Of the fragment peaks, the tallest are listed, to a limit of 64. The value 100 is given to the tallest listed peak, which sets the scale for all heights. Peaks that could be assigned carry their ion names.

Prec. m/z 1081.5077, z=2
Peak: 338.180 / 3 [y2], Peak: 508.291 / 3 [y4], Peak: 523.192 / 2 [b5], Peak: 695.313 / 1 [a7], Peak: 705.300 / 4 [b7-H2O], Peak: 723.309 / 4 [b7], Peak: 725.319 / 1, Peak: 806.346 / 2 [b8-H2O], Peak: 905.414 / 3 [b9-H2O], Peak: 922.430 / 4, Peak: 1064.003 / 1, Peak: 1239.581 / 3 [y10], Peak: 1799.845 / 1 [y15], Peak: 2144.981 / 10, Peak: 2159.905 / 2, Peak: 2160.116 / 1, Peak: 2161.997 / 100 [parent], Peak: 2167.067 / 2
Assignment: FGSAC(+57.02)SLTVTNNC(+57.02)LEGIYR (prob. 90%)
Mods: carbamidomethylation on C5 and carbamidomethylation on C13 | Calculated mass: 2160.9932 Da | Precursor mass error: +3.5 ppm | Explained intensity: 85% | Bond coverage: 6 of 18 | Residues whose order the peaks leave open: F1-A4, S6-L7, T8-V9, T10-E15, G16-I17, Y18-R19

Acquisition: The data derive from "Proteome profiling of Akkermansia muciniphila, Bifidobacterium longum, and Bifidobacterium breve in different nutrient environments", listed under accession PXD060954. Derived from Akkermansia muciniphila ATCC BAA-835. The sample: strain: ATCC BAA-835; treatment: monoculture; medium: BHI base medium; material: cell pellet; time: 24 h. The digestion used trypsin. For these measurements the instrument was timsTOF Pro.